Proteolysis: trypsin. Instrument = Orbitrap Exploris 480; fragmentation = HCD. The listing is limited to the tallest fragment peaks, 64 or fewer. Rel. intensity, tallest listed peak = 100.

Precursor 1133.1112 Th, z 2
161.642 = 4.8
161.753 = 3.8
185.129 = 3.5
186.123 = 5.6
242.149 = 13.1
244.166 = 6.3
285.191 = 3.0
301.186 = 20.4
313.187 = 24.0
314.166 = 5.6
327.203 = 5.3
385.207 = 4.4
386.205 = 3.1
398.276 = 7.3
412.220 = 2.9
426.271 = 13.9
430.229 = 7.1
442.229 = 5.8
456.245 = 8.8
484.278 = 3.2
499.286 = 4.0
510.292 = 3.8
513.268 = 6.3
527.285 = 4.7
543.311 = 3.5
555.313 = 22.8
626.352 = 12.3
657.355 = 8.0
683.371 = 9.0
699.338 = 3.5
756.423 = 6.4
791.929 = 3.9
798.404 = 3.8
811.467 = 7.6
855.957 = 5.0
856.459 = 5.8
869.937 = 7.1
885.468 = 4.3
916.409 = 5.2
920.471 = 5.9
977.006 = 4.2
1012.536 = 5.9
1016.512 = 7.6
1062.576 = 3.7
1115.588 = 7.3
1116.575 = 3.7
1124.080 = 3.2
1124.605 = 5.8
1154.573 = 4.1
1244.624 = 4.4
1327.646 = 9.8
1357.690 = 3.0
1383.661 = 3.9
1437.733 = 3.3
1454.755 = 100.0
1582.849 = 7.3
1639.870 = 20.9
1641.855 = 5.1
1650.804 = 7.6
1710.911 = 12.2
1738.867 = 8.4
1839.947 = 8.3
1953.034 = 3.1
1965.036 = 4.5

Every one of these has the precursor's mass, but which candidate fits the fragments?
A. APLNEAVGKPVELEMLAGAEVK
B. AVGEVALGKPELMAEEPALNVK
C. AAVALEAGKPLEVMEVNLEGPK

C
Count the b and y ions that match: 0 for A, 2 for B and 28 for C.

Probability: 0.99
Fragment annotation: 244.166 [y2], 301.186 [y3], 430.229 [y4], 543.311 [y5], 657.355 [y6], 756.423 [y7], 885.468 [y8], 1016.512 [y9], 1244.624 [y11], 1357.690 [y12], 1454.755 [y13], 1582.849 [y14], 791.929 [y14++], 1639.870 [y15], 1710.911 [y16], 855.957 [y16++], 1839.947 [y17], 920.471 [y17++], 1953.034 [y18], 1012.536 [y19++], 242.149 [b3], 313.187 [b4], 426.271 [b5], 555.313 [b6], 626.352 [b7], 683.371 [b8], 811.467 [b9], 1965.036 [b19], 412.220 [y4-H2O], 1437.733 [y13-NH3], 285.191 [a4], 398.276 [a5], 1124.605 [precursor-NH3++], 185.129 [int(AL)], 186.123 [int(GK)], 327.203 [int(VNL)], 385.207 [int(ALEA)], 386.205 [int(EAGK)], 456.245 [int(EVNL)], 699.338 [int(PLEVME)], 856.459 [y16++ isotope]